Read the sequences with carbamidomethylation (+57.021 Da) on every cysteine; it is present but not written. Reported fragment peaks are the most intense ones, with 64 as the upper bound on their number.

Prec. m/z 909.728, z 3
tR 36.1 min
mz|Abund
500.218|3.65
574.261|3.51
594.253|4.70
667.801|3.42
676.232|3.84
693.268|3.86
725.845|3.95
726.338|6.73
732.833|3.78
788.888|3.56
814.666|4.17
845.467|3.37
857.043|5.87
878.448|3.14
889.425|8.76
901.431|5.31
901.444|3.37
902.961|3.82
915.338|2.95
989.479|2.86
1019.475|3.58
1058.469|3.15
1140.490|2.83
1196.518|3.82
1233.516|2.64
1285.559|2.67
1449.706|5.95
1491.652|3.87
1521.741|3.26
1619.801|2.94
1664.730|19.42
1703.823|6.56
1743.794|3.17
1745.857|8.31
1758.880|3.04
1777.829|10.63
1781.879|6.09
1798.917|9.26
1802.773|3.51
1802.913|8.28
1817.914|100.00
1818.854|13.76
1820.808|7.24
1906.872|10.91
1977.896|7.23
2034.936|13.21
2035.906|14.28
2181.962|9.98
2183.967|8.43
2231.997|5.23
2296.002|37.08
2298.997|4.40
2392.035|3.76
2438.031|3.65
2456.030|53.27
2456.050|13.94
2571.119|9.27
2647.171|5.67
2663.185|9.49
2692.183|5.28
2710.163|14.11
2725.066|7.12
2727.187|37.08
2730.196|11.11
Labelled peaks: 500.218 y8²⁺, 667.801 y11²⁺, 676.232 b6-NH3, 693.268 b6, 857.043 y23³⁺, 889.425 y16²⁺, 1664.730 y15, 1777.829 y16, 1906.872 y17, 1977.896 y18, 2034.936 y19, 2181.962 y20, 2231.997 y21-CH4SO, 2296.002 y21, 2392.035 y22-CH4SO, 2438.031 y22-H2O, 2456.030 y22, 2727.187 precursor
Assignment: GTICNM(ox)GAEIGATTSTFGYDDSMRR - 0.90
Mods: oxidation on M6; Molecular formula: C110H175N33O42S3; Explained intensity: 40%; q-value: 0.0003; Neutral mass: 2726.162 Da

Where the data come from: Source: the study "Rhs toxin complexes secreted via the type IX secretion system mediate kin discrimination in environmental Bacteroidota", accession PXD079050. The analysed material came from Chryseobacterium nematophagum. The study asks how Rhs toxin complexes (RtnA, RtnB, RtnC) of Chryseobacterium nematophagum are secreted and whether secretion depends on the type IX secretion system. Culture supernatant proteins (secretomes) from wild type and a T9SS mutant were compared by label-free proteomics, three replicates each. Digestion of the proteins employed trypsin. Mass spectrometer: timsTOF HT.